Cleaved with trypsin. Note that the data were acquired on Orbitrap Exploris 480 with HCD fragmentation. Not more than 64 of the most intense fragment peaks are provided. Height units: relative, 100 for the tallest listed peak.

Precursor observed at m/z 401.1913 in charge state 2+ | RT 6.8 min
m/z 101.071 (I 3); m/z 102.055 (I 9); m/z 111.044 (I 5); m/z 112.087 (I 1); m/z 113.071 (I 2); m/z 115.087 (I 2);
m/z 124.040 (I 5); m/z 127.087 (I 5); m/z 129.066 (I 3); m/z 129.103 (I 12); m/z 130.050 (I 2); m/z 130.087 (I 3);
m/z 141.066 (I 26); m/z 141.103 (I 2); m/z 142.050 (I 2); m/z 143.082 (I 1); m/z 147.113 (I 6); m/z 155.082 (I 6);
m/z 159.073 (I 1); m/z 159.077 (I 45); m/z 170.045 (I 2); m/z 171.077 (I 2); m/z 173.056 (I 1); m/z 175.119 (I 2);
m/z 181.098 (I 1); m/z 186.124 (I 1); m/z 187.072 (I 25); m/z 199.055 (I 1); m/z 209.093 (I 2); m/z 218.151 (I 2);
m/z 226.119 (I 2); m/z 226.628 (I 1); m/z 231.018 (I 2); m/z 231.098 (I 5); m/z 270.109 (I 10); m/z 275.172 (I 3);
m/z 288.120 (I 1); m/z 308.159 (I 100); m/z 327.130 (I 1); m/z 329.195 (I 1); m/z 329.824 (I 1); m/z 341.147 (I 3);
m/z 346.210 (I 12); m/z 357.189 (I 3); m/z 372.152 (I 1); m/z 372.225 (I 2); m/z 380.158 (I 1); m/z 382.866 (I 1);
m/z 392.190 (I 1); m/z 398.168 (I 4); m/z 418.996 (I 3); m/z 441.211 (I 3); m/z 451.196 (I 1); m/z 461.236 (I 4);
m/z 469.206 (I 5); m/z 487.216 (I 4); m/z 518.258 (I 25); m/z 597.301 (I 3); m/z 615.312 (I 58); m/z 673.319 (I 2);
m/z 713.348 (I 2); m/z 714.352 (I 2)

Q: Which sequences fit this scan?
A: GEPGDAGAK
Confidence: very strong, 99%
Alternative assignments: none found

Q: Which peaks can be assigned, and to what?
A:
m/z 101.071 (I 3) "internal AG-CO"; m/z 102.055 (I 9) "immonium E"; m/z 111.044 (I 5) "n/a"; m/z 112.087 (I 1) "n/a"; m/z 113.071 (I 2) "n/a"; m/z 115.087 (I 2) "n/a";
m/z 124.040 (I 5) "n/a"; m/z 127.087 (I 5) "internal PG-CO"; m/z 129.066 (I 3) "internal AG"; m/z 129.103 (I 12) "y1-H2O"; m/z 130.050 (I 2) "n/a"; m/z 130.087 (I 3) "y1-NH3";
m/z 141.066 (I 26) "n/a"; m/z 141.103 (I 2) "n/a"; m/z 142.050 (I 2) "n/a"; m/z 143.082 (I 1) "n/a"; m/z 147.113 (I 6) "y1"; m/z 155.082 (I 6) "internal PG";
m/z 159.073 (I 1) "n/a"; m/z 159.077 (I 45) "a2"; m/z 170.045 (I 2) "n/a"; m/z 171.077 (I 2) "n/a"; m/z 173.056 (I 1) "internal GD"; m/z 175.119 (I 2) "n/a";
m/z 181.098 (I 1) "n/a"; m/z 186.124 (I 1) "n/a"; m/z 187.072 (I 25) "b2"; m/z 199.055 (I 1) "n/a"; m/z 209.093 (I 2) "n/a"; m/z 218.151 (I 2) "y2";
m/z 226.119 (I 2) "n/a"; m/z 226.628 (I 1) "n/a"; m/z 231.018 (I 2) "n/a"; m/z 231.098 (I 5) "n/a"; m/z 270.109 (I 10) "internal PGD"; m/z 275.172 (I 3) "y3";
m/z 288.120 (I 1) "n/a"; m/z 308.159 (I 100) "y7^2"; m/z 327.130 (I 1) "n/a"; m/z 329.195 (I 1) "n/a"; m/z 329.824 (I 1) "n/a"; m/z 341.147 (I 3) "b4";
m/z 346.210 (I 12) "y4"; m/z 357.189 (I 3) "n/a"; m/z 372.152 (I 1) "n/a"; m/z 372.225 (I 2) "n/a"; m/z 380.158 (I 1) "n/a"; m/z 382.866 (I 1) "n/a";
m/z 392.190 (I 1) "p-H2O^2"; m/z 398.168 (I 4) "internal PGDAG"; m/z 418.996 (I 3) "n/a"; m/z 441.211 (I 3) "n/a"; m/z 451.196 (I 1) "n/a"; m/z 461.236 (I 4) "y5";
m/z 469.206 (I 5) "internal PGDAGA"; m/z 487.216 (I 4) "n/a"; m/z 518.258 (I 25) "y6"; m/z 597.301 (I 3) "y7-H2O"; m/z 615.312 (I 58) "y7"; m/z 673.319 (I 2) "n/a";
m/z 713.348 (I 2) "n/a"; m/z 714.352 (I 2) "n/a"

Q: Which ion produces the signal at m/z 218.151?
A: m/z 218.151 is assigned as y2, that is, the last 2 residues (AK), charge 1+.